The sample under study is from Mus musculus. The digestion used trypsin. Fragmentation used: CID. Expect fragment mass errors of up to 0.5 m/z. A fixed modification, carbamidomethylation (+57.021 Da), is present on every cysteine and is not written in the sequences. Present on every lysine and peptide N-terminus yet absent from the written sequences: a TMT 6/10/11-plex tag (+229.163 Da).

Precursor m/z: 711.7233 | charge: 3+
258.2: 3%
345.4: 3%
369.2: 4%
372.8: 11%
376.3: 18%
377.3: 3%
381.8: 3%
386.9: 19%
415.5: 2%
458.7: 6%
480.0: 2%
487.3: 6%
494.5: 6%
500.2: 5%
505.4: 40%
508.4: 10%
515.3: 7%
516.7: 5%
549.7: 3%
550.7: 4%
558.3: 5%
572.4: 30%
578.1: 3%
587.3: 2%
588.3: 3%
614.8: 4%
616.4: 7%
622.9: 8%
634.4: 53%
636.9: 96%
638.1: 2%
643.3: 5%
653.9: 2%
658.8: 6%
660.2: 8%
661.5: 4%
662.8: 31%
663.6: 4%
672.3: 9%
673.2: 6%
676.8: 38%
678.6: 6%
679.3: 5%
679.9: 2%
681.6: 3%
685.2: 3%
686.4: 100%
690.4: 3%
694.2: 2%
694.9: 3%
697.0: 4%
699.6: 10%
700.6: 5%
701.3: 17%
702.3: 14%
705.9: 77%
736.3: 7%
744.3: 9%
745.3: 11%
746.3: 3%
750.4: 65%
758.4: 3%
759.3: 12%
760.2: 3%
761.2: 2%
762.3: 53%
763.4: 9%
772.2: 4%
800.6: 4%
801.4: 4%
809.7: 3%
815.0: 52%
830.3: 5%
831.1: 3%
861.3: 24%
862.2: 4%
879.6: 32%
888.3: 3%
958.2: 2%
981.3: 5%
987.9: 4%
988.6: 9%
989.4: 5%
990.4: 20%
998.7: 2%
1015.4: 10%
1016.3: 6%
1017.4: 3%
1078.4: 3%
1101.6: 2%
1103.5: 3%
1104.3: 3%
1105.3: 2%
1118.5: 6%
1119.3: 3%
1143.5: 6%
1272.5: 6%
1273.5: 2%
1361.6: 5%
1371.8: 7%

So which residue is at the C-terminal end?
Lysine, written K.

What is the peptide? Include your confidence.
RGTVEGSVQEVQEEK (99%)

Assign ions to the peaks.
  376.3 y1
  377.3 y1 M+1
  386.9 b5 2+
  458.7 b7 2+
  505.4 y2
  508.4 b8 2+
  572.4 b9 2+
  634.4 y3
  636.9 b10 2+
  643.3 b4
  672.3 y10-H2O 2+
  686.4 b11 2+
  705.9 parent-H2O 3+
  744.3 y4-H2O or a5
  745.3 y4-NH3
  746.3 y4-NH3 M+1
  750.4 b12 2+
  762.3 y4
  763.4 y4 M+1
  772.2 b5
  815.0 b13 2+
  861.3 y5
  862.2 y5 M+1
  879.6 b14 2+
  990.4 y6
  1015.4 b8
  1016.3 b8 M+1
  1118.5 y7
  1143.5 b9
  1272.5 b10
  1273.5 b10 M+1
  1361.6 y10